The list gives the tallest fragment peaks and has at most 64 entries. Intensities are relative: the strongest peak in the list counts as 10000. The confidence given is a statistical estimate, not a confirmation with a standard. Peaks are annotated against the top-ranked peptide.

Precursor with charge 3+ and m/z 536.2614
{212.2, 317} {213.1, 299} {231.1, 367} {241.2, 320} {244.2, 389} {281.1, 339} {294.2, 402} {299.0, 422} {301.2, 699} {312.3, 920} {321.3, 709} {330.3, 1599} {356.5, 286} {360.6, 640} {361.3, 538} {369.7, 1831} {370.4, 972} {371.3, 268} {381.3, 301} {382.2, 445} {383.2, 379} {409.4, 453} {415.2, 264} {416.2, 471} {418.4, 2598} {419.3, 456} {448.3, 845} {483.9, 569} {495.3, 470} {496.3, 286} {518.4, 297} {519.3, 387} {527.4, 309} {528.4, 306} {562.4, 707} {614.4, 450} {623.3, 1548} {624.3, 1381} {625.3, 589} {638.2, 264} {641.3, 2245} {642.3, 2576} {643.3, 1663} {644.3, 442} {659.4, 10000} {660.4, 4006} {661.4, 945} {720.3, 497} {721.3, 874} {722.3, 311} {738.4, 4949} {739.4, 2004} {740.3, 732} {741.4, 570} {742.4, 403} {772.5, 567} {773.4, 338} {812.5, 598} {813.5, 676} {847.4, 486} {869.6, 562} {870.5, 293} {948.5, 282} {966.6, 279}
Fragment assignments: y2 at 244.2, y3 at 301.2, b5-18(2+) at 312.3, y6(2+) at 330.3, b6(2+) at 369.7, b7(2+) at 418.4, y4 at 448.3, y9(2+) at 483.9, y5 at 562.4, b5-18 at 623.3, b5 at 641.3, y6-17 at 642.3, y6 at 659.4, y6 13C at 660.4, b6-18 at 720.3, b6-17 at 721.3, b6-17 13C at 722.3, b6 at 738.4, b6 13C at 739.4, y7 at 772.5, y7 13C at 773.4, y8 at 869.6, y8 13C at 870.5, b8 at 948.5, y9 at 966.6
Candidate peptides:
* QMHEDPPIPNFGPK | confident
Formula: C72H107N19O21S; Calculated mass: 1605.7610 Da; Precursor error: +0.9 ppm; Matched intensity: 68%; Backbone bonds with an ion: 8 of 13; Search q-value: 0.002; Order not shown by the fragments: Q1-D5, P13-K14

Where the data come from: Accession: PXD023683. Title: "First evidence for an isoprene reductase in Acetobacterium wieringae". The sample: organism: enrichment culture (Acetobacterium wieringae and Comamonas sp.); material: cells; medium: H2/bicarbonate minimal medium; treatment: no isoprene; time: 10 days. Digestion enzyme: trypsin. The instrument was Orbitrap Fusion Lumos, and the fragmentation method was HCD. Expect fragment mass errors of up to 0.5 m/z.